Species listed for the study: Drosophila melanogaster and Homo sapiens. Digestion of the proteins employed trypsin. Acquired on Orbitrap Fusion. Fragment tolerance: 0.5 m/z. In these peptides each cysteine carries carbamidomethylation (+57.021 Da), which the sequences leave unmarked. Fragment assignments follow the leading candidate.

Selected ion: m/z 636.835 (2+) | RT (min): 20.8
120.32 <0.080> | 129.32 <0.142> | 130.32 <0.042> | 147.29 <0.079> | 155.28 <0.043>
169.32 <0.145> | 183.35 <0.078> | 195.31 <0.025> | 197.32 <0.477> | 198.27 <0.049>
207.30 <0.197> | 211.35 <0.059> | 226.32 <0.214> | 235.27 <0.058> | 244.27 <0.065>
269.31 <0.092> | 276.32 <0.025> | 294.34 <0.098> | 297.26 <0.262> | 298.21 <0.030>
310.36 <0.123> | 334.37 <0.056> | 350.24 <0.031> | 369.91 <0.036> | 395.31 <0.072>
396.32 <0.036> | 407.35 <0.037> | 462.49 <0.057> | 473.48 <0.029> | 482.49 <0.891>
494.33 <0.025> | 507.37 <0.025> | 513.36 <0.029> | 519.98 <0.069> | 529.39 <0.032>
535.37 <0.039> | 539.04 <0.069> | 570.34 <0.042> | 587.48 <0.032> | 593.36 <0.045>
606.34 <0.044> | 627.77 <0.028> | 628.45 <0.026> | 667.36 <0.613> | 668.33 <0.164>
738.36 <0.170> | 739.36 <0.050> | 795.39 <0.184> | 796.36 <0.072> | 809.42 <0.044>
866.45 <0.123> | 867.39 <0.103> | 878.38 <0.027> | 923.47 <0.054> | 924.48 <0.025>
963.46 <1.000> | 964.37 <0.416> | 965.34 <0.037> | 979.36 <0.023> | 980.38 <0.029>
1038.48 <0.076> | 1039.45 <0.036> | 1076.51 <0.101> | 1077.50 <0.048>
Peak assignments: y1 147.29 | y2 294.34 | y3 395.31 | y4 494.33 | y6 738.36 | y6(2+) 369.91 | y7 795.39 | y8 923.47 | y9 1038.48 | y9(2+) 519.98 | y10(2+) 593.36 | b2 235.27 | b3 350.24 | b5 535.37 | b8 878.38 | b9 979.36 | a2 207.30 | imm. F 120.32 | y6 isotope 739.36 | y7 isotope 796.36 | y8 isotope 924.48 | y9 isotope 1039.45
First choice: SFDKGPFVTFK (high, 99%)
Calculated monoisotopic mass: 1271.6550 Da
Bonds covered: 9 of 10
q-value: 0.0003
Source protein: WD repeat-containing protein 82 (Wdr82, Q9VLN1)
Protein positions: 180-190
Species: Drosophila melanogaster
Order taken from the database: P6-F7